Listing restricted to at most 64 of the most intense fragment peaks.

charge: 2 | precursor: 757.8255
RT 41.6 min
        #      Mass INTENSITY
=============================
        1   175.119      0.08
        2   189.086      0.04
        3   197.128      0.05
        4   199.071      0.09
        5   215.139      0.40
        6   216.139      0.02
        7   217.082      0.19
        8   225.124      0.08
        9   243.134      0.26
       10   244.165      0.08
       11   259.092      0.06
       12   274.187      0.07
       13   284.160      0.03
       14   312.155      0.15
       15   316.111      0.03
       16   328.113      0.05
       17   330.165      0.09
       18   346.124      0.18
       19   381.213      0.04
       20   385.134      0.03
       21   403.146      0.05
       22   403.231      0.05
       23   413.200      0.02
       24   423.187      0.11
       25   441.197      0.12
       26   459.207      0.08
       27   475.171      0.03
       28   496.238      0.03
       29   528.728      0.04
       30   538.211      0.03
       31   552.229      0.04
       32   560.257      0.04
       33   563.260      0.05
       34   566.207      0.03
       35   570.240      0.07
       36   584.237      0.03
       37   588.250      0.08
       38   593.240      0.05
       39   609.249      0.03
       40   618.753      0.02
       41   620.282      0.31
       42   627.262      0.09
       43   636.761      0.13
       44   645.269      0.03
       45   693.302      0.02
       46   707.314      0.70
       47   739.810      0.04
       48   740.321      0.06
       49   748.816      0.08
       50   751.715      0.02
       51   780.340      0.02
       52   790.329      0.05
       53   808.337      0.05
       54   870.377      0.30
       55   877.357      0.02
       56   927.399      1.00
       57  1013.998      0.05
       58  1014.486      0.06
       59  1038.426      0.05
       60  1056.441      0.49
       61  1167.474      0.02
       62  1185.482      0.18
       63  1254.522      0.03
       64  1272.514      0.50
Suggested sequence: ELSEEGYSGC(+57.02)EVR (0.99)
Elemental formula: C61H95N17O26S; Monoisotopic mass: 1513.6355 Da; Matched intensity: 88%; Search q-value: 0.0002; Order taken from the database: none
Fragment ions:
y8	927.399
y6	707.314
y11	1272.514
y9	1056.441
a2	215.139
y5	620.282
y7	870.377
b2	243.134
int SE	217.082
int SEE	346.124
y10	1185.482
b3-H2O	312.155
y11(2+)	636.761
b4-H2O	441.197
int SE-H2O	199.071
b3	330.165
b6-H2O	627.262
y1	175.119
b2-H2O	225.124
b5	588.250
parent-H2O(2+)	748.816
b4	459.207
b5-H2O	570.240
y2	274.187
int EE	259.092
y4	563.260
y10(2+)	593.240
b7	808.337
y9-H2O	1038.426
int SEE-H2O	328.113
int SEEG	403.146
y3	403.231
b7-H2O	790.329
int SE-CO	189.086
y9(2+)	528.728
a5	560.257
b6	645.269
y10-H2O(2+)	584.237
int EEG	316.111
y10-H2O	1167.474
y12(2+)	693.302
a7	780.340
b8-H2O	877.357

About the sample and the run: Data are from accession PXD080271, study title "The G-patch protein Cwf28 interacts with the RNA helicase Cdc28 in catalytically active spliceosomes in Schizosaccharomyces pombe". Origin (species): Schizosaccharomyces pombe. Experimental condition: strain: h- cwf28-TAP::KanMX4; genotype: Cwf28 C-terminally TAP-tagged; material: tandem affinity purification eluate from cells; treatment: bait: Cwf28-TAP; medium: YE + 5S, 32 °C; extract: tandem affinity purification, tryptic digest. The protease used was trypsin. Spectra were recorded on LTQ Orbitrap Elite using HCD fragmentation.